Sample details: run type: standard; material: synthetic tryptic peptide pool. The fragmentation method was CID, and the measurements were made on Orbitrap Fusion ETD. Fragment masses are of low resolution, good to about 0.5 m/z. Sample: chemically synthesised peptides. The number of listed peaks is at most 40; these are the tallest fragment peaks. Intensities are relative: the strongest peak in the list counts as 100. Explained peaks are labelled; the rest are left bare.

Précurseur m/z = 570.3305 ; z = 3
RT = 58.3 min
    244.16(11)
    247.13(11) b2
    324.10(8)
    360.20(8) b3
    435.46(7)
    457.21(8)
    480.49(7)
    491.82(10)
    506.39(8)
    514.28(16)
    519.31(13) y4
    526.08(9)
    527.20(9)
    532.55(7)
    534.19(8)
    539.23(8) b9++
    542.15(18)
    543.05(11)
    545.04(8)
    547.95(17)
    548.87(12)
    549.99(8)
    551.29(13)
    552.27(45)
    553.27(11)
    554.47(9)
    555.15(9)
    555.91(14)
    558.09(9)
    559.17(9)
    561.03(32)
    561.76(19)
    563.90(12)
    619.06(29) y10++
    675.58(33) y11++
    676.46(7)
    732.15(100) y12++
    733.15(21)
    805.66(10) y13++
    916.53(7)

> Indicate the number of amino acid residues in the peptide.
A total of 14 residues.

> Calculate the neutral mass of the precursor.
Neutral mass = 3 × (m/z − 1.00728) = 1707.970 Da.

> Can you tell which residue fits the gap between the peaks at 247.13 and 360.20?
The match is leucine or isoleucine (L/I): gap 113.07, residue mass 113.08.

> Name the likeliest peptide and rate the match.
* VFLLSFIRTLESQR (0.99)

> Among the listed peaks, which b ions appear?
b2, b3 and b9.

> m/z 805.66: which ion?
The ion at m/z 805.66 is y13++, corresponding to the last 13 residues (FLLSFIRTLESQR), charge 2+.